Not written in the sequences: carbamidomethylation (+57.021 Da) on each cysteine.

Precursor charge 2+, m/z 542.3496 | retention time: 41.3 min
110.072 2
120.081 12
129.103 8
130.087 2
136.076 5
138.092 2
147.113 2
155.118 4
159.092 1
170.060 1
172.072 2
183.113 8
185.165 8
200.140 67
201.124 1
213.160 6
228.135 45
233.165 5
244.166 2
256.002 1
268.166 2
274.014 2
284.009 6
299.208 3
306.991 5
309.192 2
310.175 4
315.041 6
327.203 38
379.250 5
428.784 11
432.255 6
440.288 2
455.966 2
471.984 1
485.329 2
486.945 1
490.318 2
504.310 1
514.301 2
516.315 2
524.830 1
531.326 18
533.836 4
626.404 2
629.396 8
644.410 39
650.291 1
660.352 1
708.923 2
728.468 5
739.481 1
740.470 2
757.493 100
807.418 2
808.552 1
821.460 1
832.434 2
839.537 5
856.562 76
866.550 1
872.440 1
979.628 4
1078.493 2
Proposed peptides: {"NLVLLVREK": "very high"}
PTMs: none
Molecular formula: C49H90N14O13
Theoretical neutral mass: 1082.6812 Da
Bonds covered: 8 of 8
Protein: Large ribosomal subunit protein mL46 (MRPL46, Q9H2W6)
Stretches of unproven order: none
Fragment ions: y1 (147.113), y3 (432.255), y4 (531.326), y5 (644.410), y6 (757.493), y6++ (379.250), y7 (856.562), y7++ (428.784), y8++ (485.329), b2 (228.135), b3 (327.203), b4 (440.288), b7 (808.552), y1-H2O (129.103), y1-NH3 (130.087), y4-NH3 (514.301), y5-H2O (626.404), y6-H2O (739.481), y6-NH3 (740.470), y7-NH3 (839.537), b3-H2O (309.192), b3-NH3 (310.175), a2 (200.140), a3 (299.208), p-NH3++ (533.836), int. LV-CO (185.165), int. LV (213.160)

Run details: Taxonomy: Homo sapiens. The digestion used trypsin. The fragments were produced by HCD.